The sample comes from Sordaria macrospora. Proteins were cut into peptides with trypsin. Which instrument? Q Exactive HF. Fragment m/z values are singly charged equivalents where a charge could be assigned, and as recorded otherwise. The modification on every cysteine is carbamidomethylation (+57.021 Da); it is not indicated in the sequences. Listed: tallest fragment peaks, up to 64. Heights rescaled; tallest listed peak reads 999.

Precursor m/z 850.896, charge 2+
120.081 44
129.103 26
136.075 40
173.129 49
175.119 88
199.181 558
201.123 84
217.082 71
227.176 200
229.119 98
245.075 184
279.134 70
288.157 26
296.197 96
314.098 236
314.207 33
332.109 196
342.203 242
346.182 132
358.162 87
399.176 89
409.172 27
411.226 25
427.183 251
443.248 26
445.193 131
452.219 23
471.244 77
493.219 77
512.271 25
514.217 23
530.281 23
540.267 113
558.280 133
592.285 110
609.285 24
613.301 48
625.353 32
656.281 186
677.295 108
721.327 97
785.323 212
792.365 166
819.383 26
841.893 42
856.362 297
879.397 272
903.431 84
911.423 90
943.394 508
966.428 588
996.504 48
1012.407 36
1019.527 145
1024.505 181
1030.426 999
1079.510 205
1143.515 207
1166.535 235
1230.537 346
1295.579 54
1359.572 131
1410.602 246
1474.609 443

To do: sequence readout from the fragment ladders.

Precursor m/z = 850.896, charge = 2+, neutral mass = 1699.777 Da.

For the y series, read from the C-terminus and start from water plus a proton (19.018):
y1 175.119: +156.101 = R
y3 346.182: +171.063 = a gap that could be G + N
y4 493.219: +147.037 = M(+15.99)
y5 656.281: +163.062 = Y
y6 785.323: +129.042 = E
y7 856.362: +71.039 = A
y8 943.394: +87.032 = S
y9 1030.426: +87.032 = S
y10 1143.515: +113.089 = L/I
y11 1230.537: +87.022 = S
y12 1359.572: +129.035 = E
y13 1474.609: +115.037 = D
Between the last y ion and the whole peptide (MH+): 226.18 = a mass that would fit L/I + L/I

The b ions, taken from the N-terminus, build up from a proton (1.007):
b2 227.176: +226.169 = a mass that would fit L/I + L/I
b3 342.203: +115.027 = D
b4 471.244: +129.041 = E
b5 558.280: +87.036 = S

Partial sequence: [226.169 Da]DESLSSAEYM(ox)[171.063 Da]R. Each L may be isoleucine.

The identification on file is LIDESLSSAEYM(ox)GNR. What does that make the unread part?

LI weighs 226.168, for the gap of 226.169.
GN weighs 171.064, for the gap of 171.063.
Whole peptide: calculated 1699.772 Da, measured 1699.777.

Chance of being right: 99%
Peak assignments: y1 175.119 | y3 346.182 | y4 493.219 | y5 656.281 | y6 785.323 | y7 856.362 | y8 943.394 | y9 1030.426 | y10 1143.515 | y11 1230.537 | y12 1359.572 | y13 1474.609 | b2 227.176 | b3 342.203 | b4 471.244 | b5 558.280 | y5-CH4SO 592.285 | y6-CH4SO 721.327 | y7-CH4SO 792.365 | y8-CH4SO 879.397 | y9-CH4SO 966.428 | y9-H2O 1012.407 | y10-CH4SO 1079.510 | y12-CH4SO 1295.579 | b5-H2O 540.267 | a2 199.181 | a3 314.207 | a4 443.248 | a5 530.281 | precursor-H2O^2 841.893 | internal SL-CO 173.129 | internal SL 201.123 | internal ES 217.082 | internal ID 229.119 | internal DE 245.075 | internal SLS 288.157 | internal DES-H2O 314.098 | internal DES 332.109 | internal IDE 358.162 | internal IDES 445.193 | Imm-Y 136.075